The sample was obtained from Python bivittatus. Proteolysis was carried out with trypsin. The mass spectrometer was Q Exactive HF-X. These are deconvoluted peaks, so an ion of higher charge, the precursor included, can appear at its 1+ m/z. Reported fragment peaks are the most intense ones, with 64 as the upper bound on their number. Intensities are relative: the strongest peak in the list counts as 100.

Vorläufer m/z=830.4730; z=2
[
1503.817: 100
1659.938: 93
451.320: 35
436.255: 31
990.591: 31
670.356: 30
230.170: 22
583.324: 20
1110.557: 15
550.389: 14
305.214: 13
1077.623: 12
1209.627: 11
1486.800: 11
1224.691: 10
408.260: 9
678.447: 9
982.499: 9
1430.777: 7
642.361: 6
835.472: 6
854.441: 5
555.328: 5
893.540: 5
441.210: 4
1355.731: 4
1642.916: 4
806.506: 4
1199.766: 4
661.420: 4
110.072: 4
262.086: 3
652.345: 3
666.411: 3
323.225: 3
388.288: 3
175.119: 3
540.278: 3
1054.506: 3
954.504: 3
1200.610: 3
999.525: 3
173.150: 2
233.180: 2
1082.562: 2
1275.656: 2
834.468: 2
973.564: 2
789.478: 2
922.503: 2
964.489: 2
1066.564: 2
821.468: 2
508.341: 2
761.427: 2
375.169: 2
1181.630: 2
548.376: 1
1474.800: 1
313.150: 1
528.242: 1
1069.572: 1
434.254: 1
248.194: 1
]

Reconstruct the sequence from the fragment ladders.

Precursor at m/z 830.4730 and 2+, hence neutral mass 1658.931 Da.

For the y series, read from the C-terminus and start from water plus a proton (19.018):
y1 451.320: +432.302 = K(+304.21)
y2 550.389: +99.069 = V
y3 678.447: +128.058 = Q
y4 806.506: +128.059 = Q
y5 893.540: +87.034 = S
y6 990.591: +97.051 = P
y7 1077.623: +87.032 = S
y8 1224.691: +147.068 = F
End of the y ladder to MH+: 435.25 = M with the terminal +304.21

b-ion series, N-terminus onward, starting at 1.007 (a proton):
b1 436.255: +435.248 = M with the terminal +304.21
b2 583.324: +147.069 = F
b3 670.356: +87.032 = S
b5 854.441: +184.085 = a gap consistent with P + S
b6 982.499: +128.058 = Q
b7 1110.557: +128.058 = Q
b8 1209.627: +99.070 = V
From the last b ion to the whole peptide (MH+ - H2O): 432.30 = K(+304.21)

Peptide match (+304.21)-MFSPSQQVK(+304.21); calc. mass 1658.931 Da.

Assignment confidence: 99%
Peak identities: 1659.94 is precursor | 451.32 is y1 | 436.26 is b1 | 990.59 is y6 | 670.36 is b3 | 583.32 is b2 | 1110.56 is b7 | 550.39 is y2 | 305.21 is intact tag | 1077.62 is y7 | 1209.63 is b8 | 1224.69 is y8 | 408.26 is a1 | 678.45 is y3 | 982.50 is b6 | 642.36 is a3 | 854.44 is b5 | 555.33 is a2 | 893.54 is y5 | 441.21 is PSQQ internal | 806.51 is y4 | 661.42 is y3-NH3 | 652.35 is b3-H2O | 540.28 is PSQQV internal | 954.50 is a6 | 1082.56 is a7 | 973.56 is y6-NH3 | 789.48 is y4-NH3 | 964.49 is b6-H2O | 821.47 is precursor-H2O^2+ | 1181.63 is a8 | 313.15 is PSQ internal